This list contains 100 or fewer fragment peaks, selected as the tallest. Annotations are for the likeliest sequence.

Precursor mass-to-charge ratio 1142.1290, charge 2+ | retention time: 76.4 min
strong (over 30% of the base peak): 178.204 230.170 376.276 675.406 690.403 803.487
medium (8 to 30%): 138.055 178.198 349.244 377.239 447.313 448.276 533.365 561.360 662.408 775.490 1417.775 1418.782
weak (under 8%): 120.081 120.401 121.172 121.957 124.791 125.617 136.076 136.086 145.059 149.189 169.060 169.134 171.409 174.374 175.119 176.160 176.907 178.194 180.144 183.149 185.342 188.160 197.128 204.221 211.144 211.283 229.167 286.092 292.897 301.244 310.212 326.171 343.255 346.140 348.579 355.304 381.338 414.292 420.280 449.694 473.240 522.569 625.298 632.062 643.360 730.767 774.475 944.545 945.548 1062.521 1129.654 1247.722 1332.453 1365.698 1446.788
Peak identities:
376.276  y1 +K[TMT6plex]
447.313  y2 +A
675.406  y4 +PM
774.475  y5 +V
377.239  b1 +[TMT6plex]-F
448.276  b2 +A
561.360  b3 +L
690.403  b4 +E
803.487  b5 +I
944.545  y7-CH4SO
349.244  a1
420.280  a2
533.365  a3
662.408  a4
775.490  a5
169.134  int PV-CO
183.149  int IP-CO
197.128  int PV
211.144  int IP
310.212  int IPV
326.171  int PVE
473.240  int PVEF
120.081  Imm-F
230.170  tag ion
Leading candidate: [TMT6plex]-FALEIPVEFSM[Oxidation]VPMAK[TMT6plex]
Conf.: confident, 99%
Calculated monoisotopic mass: 2282.2460 Da
Error: -1.1 ppm
Matched intensity: 59%
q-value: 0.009
Protein: Murinoglobulin-1 (Mug1, P28665)
Observed mass: 2282.243 Da
Residues the ladder does not order: P6-M11, P13-M14

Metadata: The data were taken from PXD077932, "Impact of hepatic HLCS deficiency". Source species: Mus musculus. The sample: run type: fraction series; material: liver; genotype: Hlcs floxed; time: 24 h fasted; tmt mix: eGFP-injected control and iCre-injected Hlcs liver knockout; fraction: 12. Enzyme: trypsin. Which instrument and fragmentation? Orbitrap Fusion Lumos and HCD.